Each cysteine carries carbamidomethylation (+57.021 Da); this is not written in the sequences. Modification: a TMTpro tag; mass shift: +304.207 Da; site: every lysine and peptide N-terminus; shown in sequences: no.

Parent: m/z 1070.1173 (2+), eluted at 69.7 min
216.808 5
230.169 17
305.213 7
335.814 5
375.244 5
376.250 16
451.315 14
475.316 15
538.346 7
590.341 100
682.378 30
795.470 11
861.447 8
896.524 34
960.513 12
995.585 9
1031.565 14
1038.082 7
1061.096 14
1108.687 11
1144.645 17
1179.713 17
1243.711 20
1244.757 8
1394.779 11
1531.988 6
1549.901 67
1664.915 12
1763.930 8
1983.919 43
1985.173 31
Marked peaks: 451.315: y1 +K, 538.346: y2 +S, 795.470: y5 +LGS, 896.524: y6 +T, 995.585: y7 +V, 1108.687: y8 +L, 1179.713: y9 +A, 1549.901: y13, 1664.915: y14 +D, 376.250: b1 +A, 475.316: b2 +V, 590.341: b3 +D, 861.447: b6 +PSS, 960.513: b7 +V, 1031.565: b8 +A, 1144.645: b9 +L, 1243.711: b10 +V, 1061.096: precursor-H2O++, 305.213: whole tag
Ranked matches:
1. AVDPSSVALVTLGSSK 99%
Mods: only the fixed ones
Elemental formula: C82[13C]14H165N19[15N]4O30
Share of listed intensity explained: 70%
Cleavages seen: 11 of 15
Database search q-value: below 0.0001

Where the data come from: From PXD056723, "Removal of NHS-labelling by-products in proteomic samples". Species in the dataset: Homo sapiens and Bos taurus. The sample: strain: Expi293; material: cell line tryptic peptides; treatment: Tris quench. Digestion protease: trypsin. Run on Orbitrap Ascend, fragmented with HCD.